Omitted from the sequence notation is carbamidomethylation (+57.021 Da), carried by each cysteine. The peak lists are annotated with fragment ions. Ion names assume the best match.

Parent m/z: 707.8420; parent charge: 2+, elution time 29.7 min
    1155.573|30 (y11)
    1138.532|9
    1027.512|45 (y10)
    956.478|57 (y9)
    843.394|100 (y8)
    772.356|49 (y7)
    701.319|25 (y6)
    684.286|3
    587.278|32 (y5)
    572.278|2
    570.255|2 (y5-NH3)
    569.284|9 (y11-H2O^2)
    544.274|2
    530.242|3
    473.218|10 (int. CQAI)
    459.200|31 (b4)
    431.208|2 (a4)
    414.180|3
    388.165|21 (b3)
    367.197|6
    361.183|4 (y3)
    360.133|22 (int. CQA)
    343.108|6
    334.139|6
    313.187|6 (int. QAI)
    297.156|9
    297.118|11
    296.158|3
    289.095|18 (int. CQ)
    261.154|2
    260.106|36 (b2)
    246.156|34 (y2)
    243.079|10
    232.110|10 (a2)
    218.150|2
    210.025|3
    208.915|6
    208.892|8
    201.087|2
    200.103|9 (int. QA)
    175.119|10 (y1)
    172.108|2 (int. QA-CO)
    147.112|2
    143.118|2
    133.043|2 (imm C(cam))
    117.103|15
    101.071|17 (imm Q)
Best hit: VCQAIAANPEDAR [very high]
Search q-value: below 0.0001
Protein: Malic enzyme (RAM_43745, A0A9R0UDR4)
Position in protein: 120-132
Protein's organism: Amycolatopsis mediterranei
Observed mass: 1413.669 Da

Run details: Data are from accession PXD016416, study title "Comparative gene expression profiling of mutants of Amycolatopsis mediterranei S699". Organism of origin: Amycolatopsis mediterranei S699. Experimental condition: material: cells. The proteins were cleaved with trypsin. Measurements were performed with Q Exactive as the instrument.